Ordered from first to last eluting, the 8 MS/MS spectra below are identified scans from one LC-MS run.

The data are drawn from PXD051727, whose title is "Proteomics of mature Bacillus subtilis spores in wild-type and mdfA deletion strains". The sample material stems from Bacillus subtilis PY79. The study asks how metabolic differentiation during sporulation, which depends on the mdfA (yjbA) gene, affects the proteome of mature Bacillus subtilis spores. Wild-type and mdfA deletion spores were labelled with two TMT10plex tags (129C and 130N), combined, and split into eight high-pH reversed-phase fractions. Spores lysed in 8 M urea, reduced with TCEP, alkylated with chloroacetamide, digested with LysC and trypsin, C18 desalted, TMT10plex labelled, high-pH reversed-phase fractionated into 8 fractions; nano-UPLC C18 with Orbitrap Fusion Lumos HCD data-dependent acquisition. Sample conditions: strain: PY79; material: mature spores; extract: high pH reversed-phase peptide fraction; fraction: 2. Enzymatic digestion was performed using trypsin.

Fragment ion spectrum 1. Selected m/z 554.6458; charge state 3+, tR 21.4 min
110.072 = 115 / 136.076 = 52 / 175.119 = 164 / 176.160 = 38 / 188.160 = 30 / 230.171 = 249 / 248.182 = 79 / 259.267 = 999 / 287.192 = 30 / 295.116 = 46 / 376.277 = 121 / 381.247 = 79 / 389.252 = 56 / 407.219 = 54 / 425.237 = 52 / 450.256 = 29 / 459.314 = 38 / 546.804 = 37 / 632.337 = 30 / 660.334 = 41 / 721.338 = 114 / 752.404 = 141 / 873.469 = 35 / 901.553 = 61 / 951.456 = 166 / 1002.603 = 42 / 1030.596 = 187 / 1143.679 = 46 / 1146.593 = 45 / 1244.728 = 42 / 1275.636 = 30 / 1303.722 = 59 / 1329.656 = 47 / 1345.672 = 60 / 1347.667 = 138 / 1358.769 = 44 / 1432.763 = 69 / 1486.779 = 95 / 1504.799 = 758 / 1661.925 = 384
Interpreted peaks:
175.119: y1
230.171: tag ion
632.337: y5
901.553: b4
1002.603: a5
1030.596: b5
1143.679: b6
1244.728: b7
1303.722: y9
1358.769: b8
1661.925: parent
Interpretation: [TMT6plex]-EGK[TMT6plex]QEITNER (90%)
PTMs: a TMT 6/10/11-plex tag on the N-terminus and a TMT 6/10/11-plex tag on K3; Chemical formula: C64[13C]8H122N18[15N]2O24; Cleavages seen: 7 of 9; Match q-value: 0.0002; Protein match: Uncharacterized oxidoreductase DltE (dltE, P39577); Stretches of unproven order: G2-Q4

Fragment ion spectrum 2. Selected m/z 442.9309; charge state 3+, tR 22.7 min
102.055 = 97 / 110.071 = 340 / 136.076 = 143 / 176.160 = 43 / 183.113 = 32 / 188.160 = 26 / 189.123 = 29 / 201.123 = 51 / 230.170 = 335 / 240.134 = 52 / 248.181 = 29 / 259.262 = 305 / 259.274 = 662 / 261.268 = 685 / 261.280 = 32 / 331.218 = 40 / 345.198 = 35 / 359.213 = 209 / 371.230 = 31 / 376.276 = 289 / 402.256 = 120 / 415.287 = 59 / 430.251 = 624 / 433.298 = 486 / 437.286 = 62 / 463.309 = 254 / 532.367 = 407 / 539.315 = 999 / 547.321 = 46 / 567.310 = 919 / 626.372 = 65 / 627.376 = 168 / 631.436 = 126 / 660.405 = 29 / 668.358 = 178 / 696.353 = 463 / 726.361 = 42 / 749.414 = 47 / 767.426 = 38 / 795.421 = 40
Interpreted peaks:
102.055: imm E
110.071: imm H
230.170: tag ion
331.218: a1
359.213: b1
376.276: y1
402.256: a2
415.287: y2-H2O
430.251: b2
433.298: y2
532.367: y3
539.315: a3
567.310: b3
631.436: y4
668.358: a4
696.353: b4
767.426: a5
795.421: b5
Interpretation: [TMT6plex]-EAHEVVGK[TMT6plex] (99%)
PTMs: a TMT 6/10/11-plex tag on the N-terminus and a TMT 6/10/11-plex tag on K8; Chemical formula: C53[13C]8H101N13[15N]2O17; Cleavages seen: 7 of 7; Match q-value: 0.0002; Protein match: Argininosuccinate lyase (argH, O34858); Stretches of unproven order: none

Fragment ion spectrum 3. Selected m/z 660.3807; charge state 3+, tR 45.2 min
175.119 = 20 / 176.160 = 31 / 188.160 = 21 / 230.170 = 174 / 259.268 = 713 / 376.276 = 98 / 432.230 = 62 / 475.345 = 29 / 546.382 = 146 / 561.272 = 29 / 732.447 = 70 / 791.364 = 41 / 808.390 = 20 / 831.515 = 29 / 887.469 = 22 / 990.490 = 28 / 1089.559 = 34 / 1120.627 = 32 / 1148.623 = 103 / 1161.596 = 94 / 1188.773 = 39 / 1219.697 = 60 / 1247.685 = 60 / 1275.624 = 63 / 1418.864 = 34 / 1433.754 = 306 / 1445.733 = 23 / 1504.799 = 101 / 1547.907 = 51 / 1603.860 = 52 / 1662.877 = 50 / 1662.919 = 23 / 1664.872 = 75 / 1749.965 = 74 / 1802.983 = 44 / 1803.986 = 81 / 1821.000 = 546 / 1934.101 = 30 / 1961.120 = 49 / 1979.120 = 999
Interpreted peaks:
230.170: tag ion
376.276: y1
432.230: b2
475.345: y2
546.382: y3
561.272: b3
732.447: y5
791.364: b5
831.515: y6
1120.627: a6
1148.623: b6
1188.773: y7
1219.697: a7
1247.685: b7
1418.864: y9
1433.754: b9
1504.799: b10
1547.907: y10
1603.860: b11
1662.919: y11
1979.120: parent
Interpretation: [TMT6plex]-SDETEK[TMT6plex]VADAVK[TMT6plex] (99%)
PTMs: a TMT 6/10/11-plex tag on the N-terminus, a TMT 6/10/11-plex tag on K6 and a TMT 6/10/11-plex tag on K12; Chemical formula: C77[13C]12H150N17[15N]3O29; Cleavages seen: 9 of 11; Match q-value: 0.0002; Protein match: Phosphate acetyltransferase (pta, P39646); Stretches of unproven order: T4-E5, A8-D9

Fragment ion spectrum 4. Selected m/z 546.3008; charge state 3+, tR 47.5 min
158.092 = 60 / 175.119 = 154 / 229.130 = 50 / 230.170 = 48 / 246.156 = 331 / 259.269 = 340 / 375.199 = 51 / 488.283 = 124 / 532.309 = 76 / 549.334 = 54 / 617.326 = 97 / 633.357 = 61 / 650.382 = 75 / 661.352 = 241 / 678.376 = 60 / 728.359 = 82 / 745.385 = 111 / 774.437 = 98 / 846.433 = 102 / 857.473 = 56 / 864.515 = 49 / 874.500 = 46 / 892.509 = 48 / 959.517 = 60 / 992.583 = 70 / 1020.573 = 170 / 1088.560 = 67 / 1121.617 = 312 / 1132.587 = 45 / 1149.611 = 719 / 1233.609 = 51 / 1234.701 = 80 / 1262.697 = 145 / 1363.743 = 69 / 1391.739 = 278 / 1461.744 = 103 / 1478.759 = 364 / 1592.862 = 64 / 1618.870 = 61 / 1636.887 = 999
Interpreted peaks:
158.092: y1-NH3
175.119: y1
229.130: y2-NH3
230.170: tag ion
246.156: y2
375.199: y3
488.283: y4
532.309: b2-NH3
549.334: b2
617.326: y5
650.382: a3
661.352: b3-NH3
678.376: b3
728.359: y6-NH3
745.385: y6
774.437: b4-NH3
846.433: y7
864.515: a5
874.500: b5-H2O
892.509: b5
959.517: y8
1020.573: b6
1088.560: y9
1121.617: a7
1132.587: b7-NH3
1149.611: b7
1234.701: a8
1262.697: b8
1363.743: a9
1391.739: b9
1636.887: parent
Interpretation: [TMT6plex]-YRELTQEIEAR (99%)
PTMs: a TMT 6/10/11-plex tag on the N-terminus; Chemical formula: C68[13C]4H118N19[15N]O23; Cleavages seen: 9 of 10; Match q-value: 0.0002; Protein match: Uncharacterized protein YfhS (yfhS, O31585); Stretches of unproven order: Y1-R2

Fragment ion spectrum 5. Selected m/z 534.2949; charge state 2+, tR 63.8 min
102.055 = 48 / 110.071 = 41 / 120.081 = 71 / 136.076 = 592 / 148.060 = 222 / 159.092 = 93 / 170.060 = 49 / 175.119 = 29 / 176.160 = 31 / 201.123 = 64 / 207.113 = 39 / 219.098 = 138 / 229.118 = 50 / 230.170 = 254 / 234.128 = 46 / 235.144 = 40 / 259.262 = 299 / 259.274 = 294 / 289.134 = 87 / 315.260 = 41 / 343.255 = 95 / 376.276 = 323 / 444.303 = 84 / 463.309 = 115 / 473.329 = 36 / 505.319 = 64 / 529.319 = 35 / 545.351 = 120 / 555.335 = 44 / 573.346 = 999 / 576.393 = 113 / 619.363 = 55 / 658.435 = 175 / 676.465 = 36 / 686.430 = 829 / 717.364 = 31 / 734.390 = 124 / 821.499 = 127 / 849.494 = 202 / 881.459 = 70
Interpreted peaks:
102.055: imm E
136.076: imm Y
148.060: y1
219.098: y2
230.170: tag ion
315.260: a1
343.255: b1
444.303: b2
545.351: a3
555.335: b3-H2O
573.346: b3
658.435: a4
686.430: b4
821.499: a5
849.494: b5
Interpretation: [TMT6plex]-LTELYAE (99%)
PTMs: a TMT 6/10/11-plex tag on the N-terminus; Chemical formula: C46[13C]4H79N8[15N]O16; Cleavages seen: 6 of 6; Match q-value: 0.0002; Protein match: Uncharacterized ABC transporter ATP-binding protein YkpA (ykpA, O31716); Stretches of unproven order: none

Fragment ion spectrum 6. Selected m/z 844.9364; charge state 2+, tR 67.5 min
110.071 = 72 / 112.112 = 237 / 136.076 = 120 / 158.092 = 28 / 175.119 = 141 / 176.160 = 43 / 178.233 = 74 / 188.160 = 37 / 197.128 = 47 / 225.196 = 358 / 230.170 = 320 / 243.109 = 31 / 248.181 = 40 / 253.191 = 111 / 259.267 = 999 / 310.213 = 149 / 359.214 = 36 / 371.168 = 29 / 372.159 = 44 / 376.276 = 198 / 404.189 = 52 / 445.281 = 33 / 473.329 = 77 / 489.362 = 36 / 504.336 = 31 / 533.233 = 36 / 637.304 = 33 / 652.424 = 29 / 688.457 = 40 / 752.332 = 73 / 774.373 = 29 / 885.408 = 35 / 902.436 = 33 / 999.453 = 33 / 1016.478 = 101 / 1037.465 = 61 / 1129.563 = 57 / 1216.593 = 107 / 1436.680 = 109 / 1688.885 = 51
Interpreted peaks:
136.076: imm Y
230.170: tag ion
359.214: b1
376.276: y1
489.362: y2
637.304: b3
652.424: y3
752.332: b4
1037.465: b7
1688.885: parent
Interpretation: [TMT6plex]-EYDDLGDYIK[TMT6plex] (90%)
PTMs: a TMT 6/10/11-plex tag on the N-terminus and a TMT 6/10/11-plex tag on K10; Chemical formula: C71[13C]8H119N13[15N]2O25; Cleavages seen: 6 of 9; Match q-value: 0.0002; Protein match: Sensor histidine kinase MalK (malK, O05250); Stretches of unproven order: Y2-D3, L5-D7

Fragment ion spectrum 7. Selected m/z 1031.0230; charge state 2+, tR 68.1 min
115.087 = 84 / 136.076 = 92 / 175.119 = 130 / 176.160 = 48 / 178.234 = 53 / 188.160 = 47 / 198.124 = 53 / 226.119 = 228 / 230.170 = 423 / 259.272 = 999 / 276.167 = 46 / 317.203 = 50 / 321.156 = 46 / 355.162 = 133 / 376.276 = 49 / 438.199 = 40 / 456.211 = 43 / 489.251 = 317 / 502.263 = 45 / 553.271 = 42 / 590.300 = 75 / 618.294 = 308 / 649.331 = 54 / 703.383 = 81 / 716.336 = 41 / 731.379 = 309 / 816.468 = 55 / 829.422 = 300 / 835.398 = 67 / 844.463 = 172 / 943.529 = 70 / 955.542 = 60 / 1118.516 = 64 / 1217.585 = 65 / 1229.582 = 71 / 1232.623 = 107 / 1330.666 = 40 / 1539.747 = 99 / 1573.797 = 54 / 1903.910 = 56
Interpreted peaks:
136.076: imm Y
175.119: y1
230.170: tag ion
317.203: b1
321.156: y2-NH3
489.251: b3
553.271: y5
590.300: a4
618.294: b4
703.383: a5
716.336: y6
731.379: b5
816.468: a6
829.422: y7
844.463: b6
943.529: b7
1118.516: y10
1217.585: y11
1232.623: b10
1330.666: y12
Interpretation: [TMT6plex]-SGDELIVSSDLYGGTYR (99%)
PTMs: a TMT 6/10/11-plex tag on the N-terminus; Chemical formula: C87[13C]4H142N21[15N]O32; Cleavages seen: 10 of 16; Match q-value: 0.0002; Protein match: Cystathionine gamma-synthase/O-acetylhomoserine (thiol)-lyase (metI, O31631); Stretches of unproven order: G2-D3, S8-D10, G13-Y16

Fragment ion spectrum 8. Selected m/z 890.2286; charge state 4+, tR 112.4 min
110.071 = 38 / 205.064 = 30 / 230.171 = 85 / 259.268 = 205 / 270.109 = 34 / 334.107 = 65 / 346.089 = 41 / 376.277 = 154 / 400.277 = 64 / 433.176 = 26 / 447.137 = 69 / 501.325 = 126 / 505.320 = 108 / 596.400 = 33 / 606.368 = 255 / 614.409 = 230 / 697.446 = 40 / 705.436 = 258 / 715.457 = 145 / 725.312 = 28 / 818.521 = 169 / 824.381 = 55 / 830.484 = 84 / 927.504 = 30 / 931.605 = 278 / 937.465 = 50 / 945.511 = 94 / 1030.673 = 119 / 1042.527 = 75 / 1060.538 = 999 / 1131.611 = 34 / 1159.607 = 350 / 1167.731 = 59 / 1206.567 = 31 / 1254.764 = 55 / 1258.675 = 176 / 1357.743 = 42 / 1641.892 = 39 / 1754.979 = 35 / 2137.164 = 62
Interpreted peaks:
110.071: imm H
205.064: int. GM[Oxidation]
230.171: tag ion
334.107: int. GM[Oxidation]E
346.089: int. DDD
376.277: y1
400.277: b2
433.176: int. VGM[Oxidation]E
447.137: int. TDDD
501.325: b3
505.320: y2
596.400: b4-H2O
606.368: y3
614.409: b4
697.446: b5-H2O
705.436: y4
715.457: b5
818.521: y5
830.484: b6
927.504: b7-H2O
931.605: y6
945.511: b7
1030.673: y7
1042.527: b8-H2O
1060.538: b8
1131.611: a9
1159.607: b9
1167.731: y8
1254.764: y9
1258.675: b10
1357.743: b11
1641.892: y12
1754.979: y13
2137.164: y17-CH4SO
Interpretation: [TMT6plex]-GITLTDDDVVVGM[Oxidation]EILEEESHVLIVTEK[TMT6plex] (99%)
PTMs: a TMT 6/10/11-plex tag on the N-terminus, oxidation on M13 and a TMT 6/10/11-plex tag on K28; Chemical formula: C150[13C]8H263N33[15N]2O54S; Cleavages seen: 21 of 27; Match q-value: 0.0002; Protein match: DNA gyrase subunit A (gyrA, P05653); Stretches of unproven order: G1-I2, G12-I15